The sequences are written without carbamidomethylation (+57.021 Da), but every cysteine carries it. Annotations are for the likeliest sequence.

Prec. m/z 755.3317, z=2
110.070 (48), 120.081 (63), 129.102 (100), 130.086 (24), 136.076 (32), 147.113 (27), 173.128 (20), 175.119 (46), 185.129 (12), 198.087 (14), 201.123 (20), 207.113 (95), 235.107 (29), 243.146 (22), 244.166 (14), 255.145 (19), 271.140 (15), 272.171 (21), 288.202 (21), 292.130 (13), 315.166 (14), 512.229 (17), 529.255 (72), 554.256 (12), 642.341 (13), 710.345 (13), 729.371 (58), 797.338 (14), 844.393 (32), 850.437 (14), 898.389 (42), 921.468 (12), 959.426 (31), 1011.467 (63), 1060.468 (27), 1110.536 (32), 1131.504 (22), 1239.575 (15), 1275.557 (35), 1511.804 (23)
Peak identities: 175.12 -> y1, 272.17 -> y2, 529.26 -> y4, 642.34 -> y5, 729.37 -> y6, 844.39 -> y7, 959.43 -> y8, 1060.47 -> y9, 1131.50 -> y10, 1275.56 -> y12, 235.11 -> b2, 292.13 -> b3, 255.15 -> y2-NH3, 512.23 -> y4-NH3, 207.11 -> a2, 173.13 -> internal-SL-CO, 201.12 -> internal-SL, 120.08 -> F immonium
Top hit: SFGSATDDSLPCPR, probability 0.99
Elemental formula: C62H96N18O24S
Mass error: -5.1 ppm
Bond coverage: 11 of 13
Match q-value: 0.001
Species: Schistosoma mansoni
Neutral mass: 1508.649 Da

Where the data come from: Sampled organism(s): Schistosoma mansoni. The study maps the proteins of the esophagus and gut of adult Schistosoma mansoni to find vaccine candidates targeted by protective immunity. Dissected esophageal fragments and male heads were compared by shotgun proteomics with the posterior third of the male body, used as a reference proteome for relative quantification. Recorded for this sample: material: male head; time: adult, 45 days after mouse infection; sex: male. Proteins were digested with trypsin.